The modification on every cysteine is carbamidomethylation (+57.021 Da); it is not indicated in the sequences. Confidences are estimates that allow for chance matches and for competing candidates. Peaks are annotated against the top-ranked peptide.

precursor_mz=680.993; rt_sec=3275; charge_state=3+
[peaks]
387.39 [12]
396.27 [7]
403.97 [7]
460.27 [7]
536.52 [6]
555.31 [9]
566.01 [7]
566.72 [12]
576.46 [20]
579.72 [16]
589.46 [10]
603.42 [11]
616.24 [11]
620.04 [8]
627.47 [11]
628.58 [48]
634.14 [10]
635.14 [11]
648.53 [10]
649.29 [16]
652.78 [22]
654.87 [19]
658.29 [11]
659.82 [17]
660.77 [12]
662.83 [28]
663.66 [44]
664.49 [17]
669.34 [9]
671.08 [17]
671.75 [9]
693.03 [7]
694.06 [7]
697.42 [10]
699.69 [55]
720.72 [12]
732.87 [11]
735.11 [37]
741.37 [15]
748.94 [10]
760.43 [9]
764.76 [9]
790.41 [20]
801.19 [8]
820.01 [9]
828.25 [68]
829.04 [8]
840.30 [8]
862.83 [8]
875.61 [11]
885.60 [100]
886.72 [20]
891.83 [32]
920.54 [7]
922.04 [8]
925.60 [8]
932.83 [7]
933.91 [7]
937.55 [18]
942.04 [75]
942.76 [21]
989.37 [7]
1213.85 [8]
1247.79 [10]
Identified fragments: y8^2 536.52 | b5-H2O 555.31 | b12-H2O^2 627.47 | y16^3 628.58 | y11^2 671.08 | y12^2 699.69 | y13^2 735.11 | b14-H2O^2 760.43 | y14^2 828.25 | y15^2 885.60 | b16^2 891.83 | y16^2 942.04
Leading candidate: GTIDWAGGVIDWEHEDIK (prob. 0.90)
PTMs: none
Formula: C92H133N23O30
Monoisotopic mass: 2039.9589 Da
Share of listed intensity explained: 42%
Backbone bonds with an ion: 8 of 17
Neutral mass: 2039.957 Da

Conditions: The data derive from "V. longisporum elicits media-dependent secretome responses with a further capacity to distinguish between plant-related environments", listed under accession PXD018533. The sample material stems from Verticillium longisporum. Supernatant proteins precipitated with TCA/acetone, separated by 12% SDS-PAGE, lanes cut into ten slices, in-gel trypsin digestion; C18 PepMap nano-LC with LTQ Velos Pro MS/MS; Proteome Discoverer Sequest/Mascot search, spectral counting. Sample details: strain: Vl43; material: culture supernatant (exoproteome); medium: simulated xylem medium; time: 4 days in test medium after 4 days pre-culture. Protein cleavage by trypsin. Tandem mass spectra were obtained on LTQ Orbitrap Velos by means of CID fragmentation. Fragment m/z values are accurate only to about 0.5.